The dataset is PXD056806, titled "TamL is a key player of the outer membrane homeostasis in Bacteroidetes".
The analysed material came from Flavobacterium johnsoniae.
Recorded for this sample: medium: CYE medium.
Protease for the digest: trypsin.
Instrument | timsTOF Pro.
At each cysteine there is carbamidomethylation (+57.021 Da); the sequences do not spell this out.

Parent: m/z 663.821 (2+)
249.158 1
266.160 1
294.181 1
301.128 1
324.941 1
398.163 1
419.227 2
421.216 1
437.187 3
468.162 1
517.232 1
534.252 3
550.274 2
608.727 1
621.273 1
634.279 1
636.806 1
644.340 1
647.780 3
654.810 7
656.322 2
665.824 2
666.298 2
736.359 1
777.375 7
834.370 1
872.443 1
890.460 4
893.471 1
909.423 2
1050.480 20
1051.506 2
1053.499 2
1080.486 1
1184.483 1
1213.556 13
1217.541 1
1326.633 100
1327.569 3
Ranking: {"LYCIDKN(deam)GNTK": 0.98}
PTMs: deamidation on N7; Explained intensity: 82%; From protein: DNA-binding beta-propeller fold protein YncE (SAMN05444388_10112, A0A1M5FMB6); Residues: 352-362; Residues the ladder does not order: D5-K6, G8-K11
Matched peaks:
mz,ion
249.158,a2
419.227,y4
437.187,b3
517.232,y5-NH3
534.252,y5
550.274,b4
644.340,y6-H2O
654.810,prec-H2O²⁺
777.375,y7
872.443,y8-H2O
890.460,y8
1050.480,y9
1213.556,y10
1326.633,prec